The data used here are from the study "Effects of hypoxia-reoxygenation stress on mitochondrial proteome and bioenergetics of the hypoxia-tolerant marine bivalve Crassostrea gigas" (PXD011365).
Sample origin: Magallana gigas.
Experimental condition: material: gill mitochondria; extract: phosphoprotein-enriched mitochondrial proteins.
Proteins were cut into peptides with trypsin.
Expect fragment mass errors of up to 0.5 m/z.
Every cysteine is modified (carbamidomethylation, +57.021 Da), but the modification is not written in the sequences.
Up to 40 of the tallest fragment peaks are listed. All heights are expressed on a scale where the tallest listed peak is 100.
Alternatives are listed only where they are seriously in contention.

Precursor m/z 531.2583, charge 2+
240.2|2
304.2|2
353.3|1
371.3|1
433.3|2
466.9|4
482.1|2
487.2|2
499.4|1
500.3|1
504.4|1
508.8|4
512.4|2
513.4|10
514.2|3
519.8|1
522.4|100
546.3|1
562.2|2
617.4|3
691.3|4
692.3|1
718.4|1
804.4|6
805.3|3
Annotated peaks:
- y2 +ER, 304.2
- y3 +E, 433.3
- y4 +E, 562.2
- y5 +E, 691.3
- y6 +L, 804.4
- y7^2 +K, 466.9
- b4, 500.3
- b2-H2O, 240.2
- prec-H2O^2, 522.4
- y5+i, 692.3
- y6+i, 805.3
Leading candidate: EKLEEEER
Confidence: very strong
Alternative assignments: none
Mods: none; Monoisotopic mass: 1060.5037 Da; Backbone bonds with an ion: 6 of 7; Precursor neutral mass: 1060.502 Da; Residues whose order the peaks leave open: E7-R8